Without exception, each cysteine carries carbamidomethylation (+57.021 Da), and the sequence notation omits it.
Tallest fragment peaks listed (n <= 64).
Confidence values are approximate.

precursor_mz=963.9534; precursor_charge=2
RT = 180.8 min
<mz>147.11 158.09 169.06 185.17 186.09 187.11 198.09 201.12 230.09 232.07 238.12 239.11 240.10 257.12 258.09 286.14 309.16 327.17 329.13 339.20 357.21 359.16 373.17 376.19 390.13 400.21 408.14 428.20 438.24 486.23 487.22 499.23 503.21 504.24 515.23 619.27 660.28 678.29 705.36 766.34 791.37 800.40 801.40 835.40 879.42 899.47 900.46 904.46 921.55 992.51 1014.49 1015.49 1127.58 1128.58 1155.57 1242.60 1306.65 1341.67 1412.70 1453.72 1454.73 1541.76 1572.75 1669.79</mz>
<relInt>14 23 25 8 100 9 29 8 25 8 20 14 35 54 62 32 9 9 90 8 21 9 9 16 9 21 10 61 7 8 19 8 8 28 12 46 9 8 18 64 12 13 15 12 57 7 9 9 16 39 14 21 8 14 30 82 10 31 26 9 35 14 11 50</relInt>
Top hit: NAAPCAVSYLLFDQNDK selected as M+1 [very likely]
Mods: only the fixed ones
Protein match: Cartilage-associated protein (CRTAP, O75718)
Residues: 313-329
Measured neutral mass: 1925.892 Da (M+1 peak)
Annotation:
| m/z | ion |
|---|---|
| 147.11 | y1+ |
| 158.09 | a2+ |
| 169.06 | b2-NH3+ |
| 186.09 | b2+ |
| 187.11 | internal VS |
| 230.09 | internal PC-CO |
| 232.07 | internal CA |
| 239.11 | b3-H2O+ |
| 240.10 | b3-NH3+ |
| 257.12 | b3+ |
| 258.09 | internal PC |
| 329.13 | internal APC |
| 359.16 | y3-NH3+ |
| 376.19 | y3+ |
| 428.20 | internal PCAV |
| 486.23 | y4-H2O+ |
| 487.22 | y4-NH3+ |
| 504.24 | y4+ |
| 515.23 | internal PCAVS |
| 619.27 | y5+ |
| 678.29 | internal PCAVSY |
| 766.34 | y6+ |
| 835.40 | y14++ |
| 879.42 | y7+ |
| 992.51 | y8+ |
| 1155.57 | y9+ |
| 1242.60 | y10+ |
| 1341.67 | y11+ |
| 1412.70 | y12+ |
| 1572.75 | y13+ |
| 1669.79 | y14+ |

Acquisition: This sample is of Homo sapiens origin. The sample: material: cell line; strain: JHOS2. Digest: trypsin. Which fragmentation method? HCD.